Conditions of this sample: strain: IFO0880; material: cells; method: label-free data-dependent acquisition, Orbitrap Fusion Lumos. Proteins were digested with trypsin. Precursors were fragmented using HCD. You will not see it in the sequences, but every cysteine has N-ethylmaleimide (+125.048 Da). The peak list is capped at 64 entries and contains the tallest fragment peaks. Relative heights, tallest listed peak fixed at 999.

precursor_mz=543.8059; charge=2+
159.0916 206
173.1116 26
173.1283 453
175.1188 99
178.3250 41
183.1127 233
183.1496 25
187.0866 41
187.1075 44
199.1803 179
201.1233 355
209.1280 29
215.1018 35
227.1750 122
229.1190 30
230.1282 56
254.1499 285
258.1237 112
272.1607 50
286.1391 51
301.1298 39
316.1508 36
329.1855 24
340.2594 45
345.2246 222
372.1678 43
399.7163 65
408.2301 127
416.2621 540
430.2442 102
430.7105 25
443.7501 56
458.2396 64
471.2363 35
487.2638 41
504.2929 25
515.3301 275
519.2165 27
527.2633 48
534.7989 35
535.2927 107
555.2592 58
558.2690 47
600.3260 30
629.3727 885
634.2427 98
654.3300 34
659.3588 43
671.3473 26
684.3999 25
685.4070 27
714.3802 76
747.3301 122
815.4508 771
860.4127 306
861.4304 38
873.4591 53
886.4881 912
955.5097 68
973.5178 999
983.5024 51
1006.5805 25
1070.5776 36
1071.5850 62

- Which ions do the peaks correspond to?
  159.09 imm(W), 173.13 a2, 175.12 y1, 183.11 b2-H2O, 201.12 b2, 230.13 internal AW-CO, 254.15 b3-H2O, 258.12 internal AW, 272.16 b3, 301.13 internal WN, 345.22 y3, 372.17 internal AWN, 399.72 y7-NH3++, 408.23 y7++, 416.26 y4, 430.24 a4, 443.75 y8++, 458.24 b4, 471.24 internal AWNV, 487.26 y9++, 515.33 y5, 534.80 prec-H2O++, 535.29 prec-NH3++, 555.26 b5-NH3, 629.37 y6, 654.33 b6-NH3, 671.35 b6, 815.45 y7, 886.49 y8, 955.51 y9-H2O, 973.52 y9

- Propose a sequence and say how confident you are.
  1. ISAWNVAGLR: 0.99